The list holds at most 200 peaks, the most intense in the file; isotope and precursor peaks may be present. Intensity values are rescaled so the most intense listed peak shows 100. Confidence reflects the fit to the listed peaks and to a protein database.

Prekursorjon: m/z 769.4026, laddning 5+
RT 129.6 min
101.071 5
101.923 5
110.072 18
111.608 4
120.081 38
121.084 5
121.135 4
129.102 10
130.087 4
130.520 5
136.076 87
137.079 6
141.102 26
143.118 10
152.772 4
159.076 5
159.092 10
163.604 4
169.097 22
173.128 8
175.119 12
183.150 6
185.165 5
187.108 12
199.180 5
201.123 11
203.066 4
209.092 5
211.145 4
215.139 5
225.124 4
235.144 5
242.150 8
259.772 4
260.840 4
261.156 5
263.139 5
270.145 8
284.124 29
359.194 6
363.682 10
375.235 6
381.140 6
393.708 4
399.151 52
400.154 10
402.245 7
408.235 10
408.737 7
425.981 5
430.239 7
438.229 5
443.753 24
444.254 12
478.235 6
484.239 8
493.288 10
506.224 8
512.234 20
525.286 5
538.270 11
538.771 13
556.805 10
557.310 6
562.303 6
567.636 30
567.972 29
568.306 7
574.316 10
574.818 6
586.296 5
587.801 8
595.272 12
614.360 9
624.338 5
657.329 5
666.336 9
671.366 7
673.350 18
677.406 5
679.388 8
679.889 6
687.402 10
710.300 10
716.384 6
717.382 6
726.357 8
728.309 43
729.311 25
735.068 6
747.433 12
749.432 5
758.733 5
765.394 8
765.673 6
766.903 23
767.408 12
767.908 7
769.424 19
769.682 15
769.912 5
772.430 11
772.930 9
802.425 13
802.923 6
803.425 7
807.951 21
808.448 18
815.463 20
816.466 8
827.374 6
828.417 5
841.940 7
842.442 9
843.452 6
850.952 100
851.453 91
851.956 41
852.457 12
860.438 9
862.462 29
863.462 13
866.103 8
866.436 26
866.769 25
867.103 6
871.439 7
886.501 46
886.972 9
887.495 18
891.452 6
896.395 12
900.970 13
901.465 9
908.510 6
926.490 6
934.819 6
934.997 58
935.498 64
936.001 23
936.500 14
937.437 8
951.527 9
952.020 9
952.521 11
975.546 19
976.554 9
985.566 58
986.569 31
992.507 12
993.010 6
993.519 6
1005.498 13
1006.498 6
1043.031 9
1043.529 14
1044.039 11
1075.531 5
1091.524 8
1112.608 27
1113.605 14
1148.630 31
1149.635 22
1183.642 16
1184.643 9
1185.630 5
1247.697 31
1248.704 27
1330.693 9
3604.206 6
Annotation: 101.071 [immonium Q]; 110.072 [immonium H]; 120.081 [immonium F]; 121.084 [immonium F 13C]; 136.076 [immonium Y]; 137.079 [immonium Y 13C]; 169.097 [b(2)-NH3]; 173.128 [int(SI-CO)]; 175.119 [y(1)]; 201.123 [int(SI)]; 215.139 [int(IT)]; 235.144 [b(5)-H2O^2]; 242.150 [int(IQ)]; 263.139 [int(VY)]; 270.145 [int(PAT)]; 284.124 [int(PAD)]; 359.194 [int(GSIT)]; 375.235 [y(3)]; 399.151 [int(PADD)]; 400.154 [int(PADD) 13C]; 408.235 [b(8)^2]; 408.737 [b(8)^2 13C]; 443.753 [b(9)^2]; 444.254 [b(9)^2 13C]; 493.288 [b(10)^2]; 512.234 [int(PADDL)]; 556.805 [y(10)^2]; 557.310 [y(10)^2 13C]; 567.636 [y(16)^3]; 567.972 [y(16)^3 13C]; 568.306 [y(16)^3 13C2]; 574.316 [b(6)]; 687.402 [b(7)]; 716.384 [y(13)^2]; 747.433 [y(7)]; 766.903 [y(14)^2]; 767.408 [y(14)^2 13C]; 767.908 [y(14)^2 13C2]; 802.425 [y(15)^2]; 802.923 [y(15)^2 13C]; 803.425 [y(15)^2 13C2]; 815.463 [b(8)]; 816.466 [b(8) 13C]; 841.940 [y(16)-H2O^2]; 842.442 [y(16)-NH3^2]; 850.952 [y(16)^2]; 851.453 [y(16)^2 13C]; 851.956 [y(16)^2 13C2]; 852.457 [y(16)^2 13C3]; 862.462 [y(8)]; 863.462 [y(8) 13C]; 866.103 [y(25)^3]; 886.501 [b(9)]; 926.490 [y(18)-NH3^2]; 934.997 [y(18)^2]; 935.498 [y(18)^2 13C]; 936.001 [y(18)^2 13C2]; 936.500 [y(18)^2 13C3]; 975.546 [y(9)]; 976.554 [y(9) 13C]; 985.566 [b(10)]; 986.569 [b(10) 13C]; 992.507 [y(19)^2]; 993.010 [y(19)^2 13C]; 993.519 [y(19)^2 13C2]; 1043.031 [y(20)^2]; 1043.529 [y(20)^2 13C]; 1044.039 [y(20)^2 13C2]; 1112.608 [y(10)]; 1113.605 [y(10) 13C]; 1148.630 [b(11)]; 1149.635 [b(11) 13C]; 1183.642 [y(11)]; 1184.643 [y(11) 13C]; 1247.697 [b(12)]; 1248.704 [b(12) 13C]
Top candidate: KGSITSIQAVYVPADDLTDPAPATTFAHLDATTVLSR
P(correct): 99%
Mods: none; Precursor error: +0.7 ppm; Explained intensity: 65%; Bond coverage: 21 of 36; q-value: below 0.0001; Source protein: ATP synthase subunit beta, chloroplastic (atpB, P19366); Neutral mass: 3841.977 Da; Order not shown by the fragments: K1-S6, P13-L17, P20-A21, T25-F26, A31-V34, L35-S36
Probable second peptide in the scan: GEVGYPGGIFNPLNFAPTQEAK (3+, m/z 769.39): 506.224 [b(5)]; 673.350 [y(6)]; 891.452 [y(8)]; 1005.498 [y(9)]

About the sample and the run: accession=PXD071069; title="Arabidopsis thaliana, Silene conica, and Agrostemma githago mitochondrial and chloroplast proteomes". Sample conditions: organism: Arabidopsis thaliana; strain: Col-0; material: purified chloroplasts from rosette leaves; time: about 9 weeks after sowing; medium: potting mix, short day (10 h light); extract: PreOmics iST lysis, S-trap tryptic digest. Protease: trypsin. Instrument used: Q Exactive HF. Fragmentation used: HCD.